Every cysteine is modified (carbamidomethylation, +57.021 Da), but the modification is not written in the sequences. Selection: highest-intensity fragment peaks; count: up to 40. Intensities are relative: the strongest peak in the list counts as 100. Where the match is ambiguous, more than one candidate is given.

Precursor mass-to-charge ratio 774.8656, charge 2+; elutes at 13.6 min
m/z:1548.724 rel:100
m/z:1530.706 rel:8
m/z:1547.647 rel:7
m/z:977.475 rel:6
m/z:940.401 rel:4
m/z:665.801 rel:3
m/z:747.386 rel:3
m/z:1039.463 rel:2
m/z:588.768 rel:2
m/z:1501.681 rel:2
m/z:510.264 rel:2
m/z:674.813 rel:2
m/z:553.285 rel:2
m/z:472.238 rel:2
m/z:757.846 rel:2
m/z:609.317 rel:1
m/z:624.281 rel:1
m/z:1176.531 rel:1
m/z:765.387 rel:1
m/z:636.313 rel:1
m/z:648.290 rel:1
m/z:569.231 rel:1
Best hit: ISTAHVEYETENR (90%)
PTMs: none
Chemical formula: C65H101N19O25
Calculated monoisotopic mass: 1547.7216 Da
Matched intensity: 77%
Backbone bonds with an ion: 6 of 12
Source protein: Elongation factor Tu (tuf, B2UQY9)
Taxon: Akkermansia muciniphila
Measured neutral mass: 1547.717 Da
Annotation: 510.264 -> b5, 588.768 -> y9++, 624.281 -> y10++, 648.290 -> y5, 665.801 -> y11-H2O++, 674.813 -> y11++, 940.401 -> y7, 1039.463 -> y8, 1176.531 -> y9, 1548.724 -> parent

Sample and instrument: Sample origin: Akkermansia muciniphila ATCC BAA-835. Sample conditions: strain: ATCC BAA-835; treatment: monoculture; medium: BHI base medium; material: cell pellet; time: 24 h. Proteins were cut into peptides with trypsin. Spectrometer: timsTOF Pro.